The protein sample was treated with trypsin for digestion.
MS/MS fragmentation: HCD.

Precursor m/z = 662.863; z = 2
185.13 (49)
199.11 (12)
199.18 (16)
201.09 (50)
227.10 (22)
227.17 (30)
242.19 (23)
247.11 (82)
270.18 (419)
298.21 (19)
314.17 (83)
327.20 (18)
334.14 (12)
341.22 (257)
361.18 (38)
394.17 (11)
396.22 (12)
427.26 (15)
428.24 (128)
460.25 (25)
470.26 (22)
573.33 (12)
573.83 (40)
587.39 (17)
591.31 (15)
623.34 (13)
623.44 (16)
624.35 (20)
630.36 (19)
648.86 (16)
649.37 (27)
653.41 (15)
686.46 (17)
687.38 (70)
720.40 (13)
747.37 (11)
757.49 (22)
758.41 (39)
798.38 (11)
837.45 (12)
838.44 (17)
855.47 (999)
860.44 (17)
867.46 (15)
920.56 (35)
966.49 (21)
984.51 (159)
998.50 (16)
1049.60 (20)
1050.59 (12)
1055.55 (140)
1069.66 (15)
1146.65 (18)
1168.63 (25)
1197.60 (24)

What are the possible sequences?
{"[+43.0058]-LLAEPAGGLVGER": "confident, 99%"}

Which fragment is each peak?
855.47 = y9, 270.18 = b2, 341.22 = b3, 984.51 = y10, 1055.55 = y11, 428.24 = y9^2+, 314.17 = int LAE, 687.38 = y7, 201.09 = int AE, 185.13 = int LA, 361.18 = y3, 460.25 = y4, 1168.63 = y12, 242.19 = a2, 227.10 = int EP, 470.26 = b4, 966.49 = y10-H2O, 630.36 = y6, 327.20 = int GGLV, 838.44 = y9-NH3, 199.11 = int EP-CO, 396.22 = int PAGGL, 837.45 = y9-H2O, 573.33 = y5

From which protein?
Inositol-tetrakisphosphate 1-kinase (ITPK1, Q13572), residues 341 to 353.